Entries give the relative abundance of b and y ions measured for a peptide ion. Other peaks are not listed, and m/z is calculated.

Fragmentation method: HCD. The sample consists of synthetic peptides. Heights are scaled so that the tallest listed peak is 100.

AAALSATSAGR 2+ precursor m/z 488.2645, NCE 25
m/z = 143.081, i = 17, id = b2+ / m/z = 214.119, i = 48, id = b3+
m/z = 232.140, i = 2, id = y2+ / m/z = 303.178, i = 3, id = y3+
m/z = 327.203, i = 12, id = b4+ / m/z = 381.709, i = 5, id = y8++
m/z = 390.210, i = 10, id = y4+ / m/z = 414.235, i = 5, id = b5+
m/z = 417.227, i = 4, id = y9++ / m/z = 485.272, i = 3, id = b6+
m/z = 491.257, i = 24, id = y5+ / m/z = 562.294, i = 31, id = y6+
m/z = 649.326, i = 100, id = y7+ / m/z = 744.389, i = 2, id = b9+
m/z = 762.410, i = 22, id = y8+ / m/z = 833.448, i = 16, id = y9+

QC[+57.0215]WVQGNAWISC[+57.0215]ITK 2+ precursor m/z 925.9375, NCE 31
m/z = 147.113, i = 11, id = y1+ / m/z = 248.160, i = 40, id = y2+
m/z = 289.096, i = 83, id = b2+ / m/z = 361.245, i = 16, id = y3+
m/z = 475.176, i = 51, id = b3+ / m/z = 521.275, i = 31, id = y4+
m/z = 574.244, i = 13, id = b4+ / m/z = 608.307, i = 100, id = y5+
m/z = 702.303, i = 3, id = b5+ / m/z = 721.391, i = 44, id = y6+
m/z = 907.471, i = 37, id = y7+ / m/z = 944.404, i = 3, id = b8+
m/z = 978.508, i = 21, id = y8+ / m/z = 1092.551, i = 14, id = y9+
m/z = 1149.572, i = 73, id = y10+ / m/z = 1243.568, i = 4, id = b10+
m/z = 1277.631, i = 40, id = y11+ / m/z = 1376.699, i = 21, id = y12+
m/z = 1562.778, i = 11, id = y13+

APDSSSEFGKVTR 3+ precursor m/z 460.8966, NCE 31
m/z = 169.097, i = 9, id = b2+ / m/z = 175.119, i = 6, id = y1+
m/z = 276.167, i = 7, id = y2+ / m/z = 280.679, i = 6, id = y5++
m/z = 284.124, i = 3, id = b3+ / m/z = 354.214, i = 19, id = y6++
m/z = 375.235, i = 17, id = y3+ / m/z = 418.735, i = 3, id = y7++
m/z = 462.251, i = 14, id = y8++ / m/z = 503.330, i = 7, id = y4+
m/z = 505.767, i = 24, id = y9++ / m/z = 549.283, i = 57, id = y10++
m/z = 560.352, i = 29, id = y5+ / m/z = 606.796, i = 100, id = y11++
m/z = 655.323, i = 23, id = y12++ / m/z = 707.420, i = 24, id = y6+
m/z = 836.462, i = 10, id = y7+ / m/z = 923.495, i = 11, id = y8+
m/z = 1010.527, i = 7, id = y9+ / m/z = 1097.559, i = 3, id = y10+
m/z = 1212.585, i = 1, id = y11+

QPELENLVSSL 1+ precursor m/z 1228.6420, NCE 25
m/z = 597.288, i = 23, id = b5+ / m/z = 711.331, i = 21, id = b6+
m/z = 824.415, i = 51, id = b7+ / m/z = 923.483, i = 100, id = b8+
m/z = 1010.515, i = 21, id = b9+ / m/z = 1097.547, i = 31, id = b10+

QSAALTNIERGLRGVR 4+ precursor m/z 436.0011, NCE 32
m/z = 175.119, i = 7, id = y1+ / m/z = 216.098, i = 6, id = b2+
m/z = 271.844, i = 8, id = y7+++ / m/z = 329.211, i = 3, id = y6++
m/z = 331.209, i = 4, id = y3+ / m/z = 390.567, i = 7, id = y10+++
m/z = 407.262, i = 14, id = y7++ / m/z = 424.249, i = 73, id = y11+++
m/z = 461.944, i = 100, id = y12+++ / m/z = 471.783, i = 2, id = y8++
m/z = 485.623, i = 93, id = y13+++ / m/z = 509.302, i = 67, id = y14+++
m/z = 522.962, i = 2, id = b15+++ / m/z = 528.325, i = 2, id = y9++
m/z = 538.313, i = 28, id = y15+++ / m/z = 585.347, i = 6, id = y10++
m/z = 635.871, i = 13, id = y11++ / m/z = 692.413, i = 6, id = y12++
m/z = 727.931, i = 4, id = y13++

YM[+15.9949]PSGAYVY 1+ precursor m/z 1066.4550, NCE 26
m/z = 311.106, i = 18, id = b2+ / m/z = 444.213, i = 2, id = y3+
m/z = 495.191, i = 5, id = b4+ / m/z = 552.212, i = 4, id = b5+
m/z = 623.249, i = 26, id = b6+ / m/z = 756.356, i = 100, id = y7+
m/z = 786.313, i = 31, id = b7+ / m/z = 885.381, i = 40, id = b8+
m/z = 903.392, i = 2, id = y8+

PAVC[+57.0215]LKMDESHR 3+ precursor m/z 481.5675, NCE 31
m/z = 169.097, i = 48, id = b2+ / m/z = 175.119, i = 33, id = y1+
m/z = 200.109, i = 1, id = y3++ / m/z = 268.166, i = 16, id = b3+
m/z = 312.178, i = 6, id = y2+ / m/z = 322.143, i = 3, id = y5++
m/z = 335.191, i = 2, id = b6++ / m/z = 387.664, i = 6, id = y6++
m/z = 399.210, i = 18, id = y3+ / m/z = 400.712, i = 5, id = b7++
m/z = 428.196, i = 18, id = b4+ / m/z = 451.711, i = 13, id = y7++
m/z = 458.225, i = 6, id = b8++ / m/z = 508.253, i = 14, id = y8++
m/z = 522.746, i = 1, id = b9++ / m/z = 528.253, i = 31, id = y4+
m/z = 541.280, i = 9, id = b5+ / m/z = 588.268, i = 65, id = y9++
m/z = 634.792, i = 1, id = b11++ / m/z = 637.803, i = 66, id = y10++
m/z = 643.279, i = 55, id = y5+ / m/z = 669.375, i = 4, id = b6+
m/z = 673.321, i = 100, id = y11++ / m/z = 774.320, i = 70, id = y6+
m/z = 902.415, i = 30, id = y7+ / m/z = 1015.499, i = 17, id = y8+
m/z = 1175.530, i = 5, id = y9+

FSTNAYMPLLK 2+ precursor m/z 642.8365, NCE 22
m/z = 147.113, i = 15, id = y1+ / m/z = 235.108, i = 28, id = b2+
m/z = 260.197, i = 8, id = y2+ / m/z = 336.155, i = 3, id = b3+
m/z = 373.281, i = 2, id = y3+ / m/z = 450.198, i = 10, id = b4+
m/z = 470.334, i = 51, id = y4+ / m/z = 475.262, i = 5, id = y8++
m/z = 521.235, i = 25, id = b5+ / m/z = 525.786, i = 40, id = y9++
m/z = 569.302, i = 6, id = y10++ / m/z = 601.374, i = 42, id = y5+
m/z = 684.299, i = 7, id = b6+ / m/z = 764.438, i = 100, id = y6+
m/z = 815.339, i = 9, id = b7+ / m/z = 835.475, i = 47, id = y7+
m/z = 949.518, i = 40, id = y8+ / m/z = 1025.476, i = 2, id = b9+
m/z = 1050.565, i = 42, id = y9+ / m/z = 1137.597, i = 17, id = y10+
m/z = 1138.560, i = 11, id = b10+

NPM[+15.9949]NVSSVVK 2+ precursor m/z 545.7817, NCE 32
m/z = 147.113, i = 29, id = y1+ / m/z = 212.103, i = 6, id = b2+
m/z = 246.181, i = 21, id = y2+ / m/z = 345.250, i = 3, id = y3+
m/z = 359.138, i = 7, id = b3+ / m/z = 432.282, i = 9, id = y4+
m/z = 440.234, i = 3, id = y8++ / m/z = 473.181, i = 2, id = b4+
m/z = 488.760, i = 100, id = y9++ / m/z = 519.314, i = 35, id = y5+
m/z = 572.250, i = 4, id = b5+ / m/z = 618.382, i = 12, id = y6+
m/z = 659.282, i = 1, id = b6+ / m/z = 732.425, i = 45, id = y7+
m/z = 746.314, i = 2, id = b7+ / m/z = 845.382, i = 2, id = b8+
m/z = 879.460, i = 13, id = y8+ / m/z = 976.513, i = 1, id = y9+

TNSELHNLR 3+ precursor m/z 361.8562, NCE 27
m/z = 175.119, i = 25, id = y1+ / m/z = 216.098, i = 14, id = b2+
m/z = 270.156, i = 62, id = y4++ / m/z = 288.203, i = 15, id = y2+
m/z = 326.698, i = 57, id = y5++ / m/z = 391.219, i = 12, id = y6++
m/z = 402.246, i = 69, id = y3+ / m/z = 434.735, i = 67, id = y7++
m/z = 491.757, i = 24, id = y8++ / m/z = 539.305, i = 100, id = y4+
m/z = 652.389, i = 55, id = y5+ / m/z = 781.432, i = 14, id = y6+
m/z = 868.464, i = 3, id = y7+

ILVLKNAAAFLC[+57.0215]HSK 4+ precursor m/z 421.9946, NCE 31
m/z = 147.113, i = 14, id = y1+ / m/z = 186.106, i = 1, id = y3++
m/z = 227.175, i = 52, id = b2+ / m/z = 234.145, i = 26, id = y2+
m/z = 266.121, i = 4, id = y4++ / m/z = 322.663, i = 15, id = y5++
m/z = 326.244, i = 9, id = b3+ / m/z = 371.204, i = 46, id = y3+
m/z = 396.197, i = 36, id = y6++ / m/z = 416.217, i = 4, id = y11+++
m/z = 431.716, i = 16, id = y7++ / m/z = 453.912, i = 9, id = y12+++
m/z = 467.234, i = 8, id = y8++ / m/z = 486.934, i = 7, id = y13+++
m/z = 502.753, i = 5, id = y9++ / m/z = 524.629, i = 3, id = y14+++
m/z = 531.234, i = 100, id = y4+ / m/z = 559.774, i = 14, id = y10++
m/z = 623.822, i = 47, id = y11++ / m/z = 644.318, i = 94, id = y5+
m/z = 680.364, i = 23, id = y12++ / m/z = 729.898, i = 3, id = y13++
m/z = 752.503, i = 2, id = b7+ / m/z = 791.387, i = 59, id = y6+
m/z = 862.424, i = 48, id = y7+ / m/z = 894.577, i = 1, id = b9+
m/z = 933.461, i = 18, id = y8+ / m/z = 1004.498, i = 10, id = y9+
m/z = 1118.541, i = 21, id = y10+

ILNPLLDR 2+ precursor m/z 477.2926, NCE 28
m/z = 175.119, i = 6, id = y1+ / m/z = 227.175, i = 48, id = b2+
m/z = 290.146, i = 3, id = y2+ / m/z = 307.187, i = 19, id = y5++
m/z = 341.218, i = 20, id = b3+ / m/z = 364.208, i = 23, id = y6++
m/z = 403.230, i = 7, id = y3+ / m/z = 420.751, i = 2, id = y7++
m/z = 438.271, i = 1, id = b4+ / m/z = 516.314, i = 6, id = y4+
m/z = 613.367, i = 100, id = y5+ / m/z = 727.410, i = 100, id = y6+
m/z = 840.494, i = 14, id = y7+

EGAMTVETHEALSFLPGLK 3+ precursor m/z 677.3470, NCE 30
m/z = 147.113, i = 8, id = y1+ / m/z = 187.071, i = 14, id = b2+
m/z = 258.108, i = 16, id = b3+ / m/z = 260.197, i = 5, id = y2+
m/z = 317.218, i = 5, id = y3+ / m/z = 414.271, i = 79, id = y4+
m/z = 527.355, i = 9, id = y5+ / m/z = 606.343, i = 23, id = y11++
m/z = 656.867, i = 25, id = y12++ / m/z = 674.424, i = 11, id = y6+
m/z = 721.388, i = 32, id = y13++ / m/z = 761.456, i = 32, id = y7+
m/z = 770.922, i = 49, id = y14++ / m/z = 821.446, i = 100, id = y15++
m/z = 874.540, i = 19, id = y8+ / m/z = 886.966, i = 27, id = y16++
m/z = 922.485, i = 11, id = y17++ / m/z = 945.577, i = 22, id = y9+
m/z = 950.995, i = 7, id = y18++ / m/z = 1074.619, i = 22, id = y10+
m/z = 1211.678, i = 7, id = y11+ / m/z = 1312.726, i = 2, id = y12+
m/z = 1441.769, i = 4, id = y13+

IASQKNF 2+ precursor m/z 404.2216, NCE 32
m/z = 166.086, i = 45, id = y1+ / m/z = 185.128, i = 78, id = b2+
m/z = 280.129, i = 20, id = y2+ / m/z = 408.224, i = 100, id = y3+
m/z = 623.315, i = 29, id = y5+ / m/z = 694.352, i = 52, id = y6+